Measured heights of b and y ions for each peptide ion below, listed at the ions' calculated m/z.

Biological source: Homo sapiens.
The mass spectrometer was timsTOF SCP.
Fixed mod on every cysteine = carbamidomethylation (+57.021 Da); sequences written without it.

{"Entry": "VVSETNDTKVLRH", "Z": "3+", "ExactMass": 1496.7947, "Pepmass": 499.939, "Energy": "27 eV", "msms": [[312.178,0.35,"y2"],[377.240,0.22,"y6^2"],[425.262,0.44,"y3"],[434.754,0.21,"y7^2"],[491.775,0.18,"y8^2"],[516.266,0.18,"b5"],[524.330,0.51,"y4"],[542.299,0.55,"y9^2"],[606.820,0.19,"y10^2"],[650.336,1.00,"y11^2"],[652.425,0.24,"y5"],[699.870,0.51,"y12^2"],[753.473,0.44,"y6"],[868.500,0.17,"y7"],[982.543,0.13,"y8"],[1083.591,0.11,"y9"]]}

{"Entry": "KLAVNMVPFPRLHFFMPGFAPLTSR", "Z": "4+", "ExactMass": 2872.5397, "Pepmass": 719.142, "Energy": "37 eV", "msms": [[242.186,0.52,"b2"],[262.151,0.43,"y2"],[287.171,1.00,"y5^2"],[313.223,0.51,"b3"],[363.199,0.43,"y3"],[412.292,0.39,"b4"],[473.261,0.92,"y9^2"],[476.283,0.62,"y4"],[526.335,0.37,"b5"],[573.336,0.89,"y5"],[612.316,0.57,"y11^2"],[627.363,0.46,"b11^2"],[644.373,0.50,"y6"],[657.375,0.27,"b6"],[683.905,0.65,"b12^2"],[685.850,0.88,"y12^2"],[752.435,0.96,"b13^2"],[756.444,0.44,"b7"],[791.441,0.68,"y7"],[825.969,0.51,"b14^2"],[848.462,0.56,"y8"],[899.503,0.58,"b15^2"],[945.515,0.66,"y9"],[965.023,0.64,"b16^2"],[1000.565,0.08,"b9"],[1042.060,0.32,"b18^2"],[1109.093,0.42,"y19^2"]]}

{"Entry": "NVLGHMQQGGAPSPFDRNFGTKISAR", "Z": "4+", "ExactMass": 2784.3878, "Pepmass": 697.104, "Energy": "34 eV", "msms": [[446.272,0.53,"y4"],[652.324,0.77,"b6"],[732.436,0.73,"y7"],[754.902,0.97,"y13^2"],[846.944,1.00,"y15^2"],[882.463,0.81,"y16^2"],[908.441,0.59,"b8"],[939.484,0.79,"y18^2"],[1003.514,0.96,"y19^2"]]}